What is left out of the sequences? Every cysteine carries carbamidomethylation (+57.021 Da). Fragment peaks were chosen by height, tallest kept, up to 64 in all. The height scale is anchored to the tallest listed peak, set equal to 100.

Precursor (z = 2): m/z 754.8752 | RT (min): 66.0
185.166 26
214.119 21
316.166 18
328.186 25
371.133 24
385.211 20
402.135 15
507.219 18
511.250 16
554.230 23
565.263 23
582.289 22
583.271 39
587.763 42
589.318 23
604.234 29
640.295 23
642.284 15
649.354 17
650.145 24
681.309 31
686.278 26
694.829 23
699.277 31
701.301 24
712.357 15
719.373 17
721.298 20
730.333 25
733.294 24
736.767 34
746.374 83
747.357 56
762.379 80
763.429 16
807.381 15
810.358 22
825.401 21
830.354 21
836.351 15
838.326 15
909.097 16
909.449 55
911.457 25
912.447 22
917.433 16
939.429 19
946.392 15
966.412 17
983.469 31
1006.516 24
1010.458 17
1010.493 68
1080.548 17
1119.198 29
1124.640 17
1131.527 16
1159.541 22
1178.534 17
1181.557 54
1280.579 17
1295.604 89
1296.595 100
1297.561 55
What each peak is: 1296.60 y11, 762.38 y6, 1010.49 y8, 747.36 b7, 909.45 y7, 1181.56 y10, 583.27 b6-17, 185.17 a2, 328.19 b3, 730.33 b7-17, 640.30 y11-17^2, 582.29 b6-18, 1159.54 b11-17, 385.21 b4, 316.17 y2-17, 719.37 a7
ID: LVDGNTFSDNLWK
Assignment confidence: 99%
Precursor error: +3.4 ppm
Bonds covered: 6 of 12
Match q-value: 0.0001
Protein match: Pectate lyase (BKM63_19780, A0A1J7CFQ0)
Protein's organism: Flavobacterium johnsoniae
Neutral mass: 1507.736 Da

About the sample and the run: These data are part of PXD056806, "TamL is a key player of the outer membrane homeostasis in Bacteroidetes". organism=Flavobacterium johnsoniae. Sample details: medium: CYE medium. The digest was prepared with trypsin. The peptides were measured on timsTOF Pro.